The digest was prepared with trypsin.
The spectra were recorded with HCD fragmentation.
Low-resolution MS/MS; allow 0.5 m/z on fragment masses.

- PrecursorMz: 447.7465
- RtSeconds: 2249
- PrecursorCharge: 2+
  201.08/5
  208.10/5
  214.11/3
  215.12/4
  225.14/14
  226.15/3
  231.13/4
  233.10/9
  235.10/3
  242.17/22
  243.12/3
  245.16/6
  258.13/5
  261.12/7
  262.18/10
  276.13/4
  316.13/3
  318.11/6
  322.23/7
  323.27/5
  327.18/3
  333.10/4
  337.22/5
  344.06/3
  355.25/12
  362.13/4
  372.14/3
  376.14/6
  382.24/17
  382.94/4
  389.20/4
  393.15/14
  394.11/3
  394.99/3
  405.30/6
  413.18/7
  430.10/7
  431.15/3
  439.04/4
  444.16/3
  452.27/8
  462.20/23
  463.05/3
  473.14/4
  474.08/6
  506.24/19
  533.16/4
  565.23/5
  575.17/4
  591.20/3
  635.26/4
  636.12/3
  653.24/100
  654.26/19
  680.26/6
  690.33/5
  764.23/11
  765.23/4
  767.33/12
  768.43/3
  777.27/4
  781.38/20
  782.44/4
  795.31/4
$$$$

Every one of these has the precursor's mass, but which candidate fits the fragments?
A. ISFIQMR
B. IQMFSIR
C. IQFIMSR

C

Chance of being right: 99%
Fragment ions:
214.11,a_2+
225.14,b_2-NH3+
242.17,b_2+
262.18,y_2+
372.14,b_3-NH3+
376.14,y_3-NH3+
382.24,y_6-H2O++
389.20,b_3+
393.15,y_3+
394.11,y_3+ M+1
506.24,y_4+
635.26,y_5-H2O+
653.24,y_5+
654.26,y_5+ M+1
781.38,y_6+
782.44,y_6+ M+1